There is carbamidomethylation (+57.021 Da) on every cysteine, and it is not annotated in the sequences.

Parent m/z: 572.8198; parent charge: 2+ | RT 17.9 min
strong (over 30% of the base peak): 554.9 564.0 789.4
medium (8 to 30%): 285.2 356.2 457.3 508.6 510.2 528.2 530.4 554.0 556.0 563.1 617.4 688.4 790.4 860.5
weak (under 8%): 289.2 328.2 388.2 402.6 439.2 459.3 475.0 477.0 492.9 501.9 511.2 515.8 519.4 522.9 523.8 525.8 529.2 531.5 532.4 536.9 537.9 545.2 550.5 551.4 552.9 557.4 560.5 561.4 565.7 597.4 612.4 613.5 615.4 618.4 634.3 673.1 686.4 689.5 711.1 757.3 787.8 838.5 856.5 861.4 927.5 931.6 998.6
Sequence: AAAAATASAAVAAK
Estimated confidence: 0.99
Other candidates: none
Calculated mass: 1143.6248 Da
Share of listed intensity explained: 63%
Bond coverage: 11 of 13
Protein: Uncharacterized protein (CHLRE_19g750147v5, A0A2K3CNC6)
Position in protein: 142-155
Organism: Chlamydomonas reinhardtii
Measured neutral mass: 1143.625 Da
Stretches of unproven order: none
Matched peaks: 285.2 (b4) | 289.2 (y3) | 328.2 (a5) | 356.2 (b5) | 388.2 (y4) | 439.2 (b6-H2O) | 457.3 (b6) | 459.3 (y5) | 510.2 (b7-H2O) | 511.2 (b7-H2O 13C) | 528.2 (b7) | 530.4 (y6) | 564.0 (p-H2O++) | 597.4 (b8-H2O) | 615.4 (b8) | 617.4 (y7) | 618.4 (y7 13C) | 686.4 (b9) | 688.4 (y8) | 689.5 (y8 13C) | 757.3 (b10) | 789.4 (y9) | 790.4 (y9 13C) | 838.5 (b11-H2O) | 856.5 (b11) | 860.5 (y10) | 861.4 (y10 13C) | 927.5 (b12) | 931.6 (y11) | 998.6 (b13)

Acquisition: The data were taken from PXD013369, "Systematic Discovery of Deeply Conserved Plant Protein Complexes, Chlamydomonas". Biological source: Chlamydomonas reinhardtii. Conditions of this sample: run type: fraction series; material: whole cells; fraction: 50. The digesting enzyme was trypsin. These are CID spectra. Fragment tolerance: 0.5 m/z.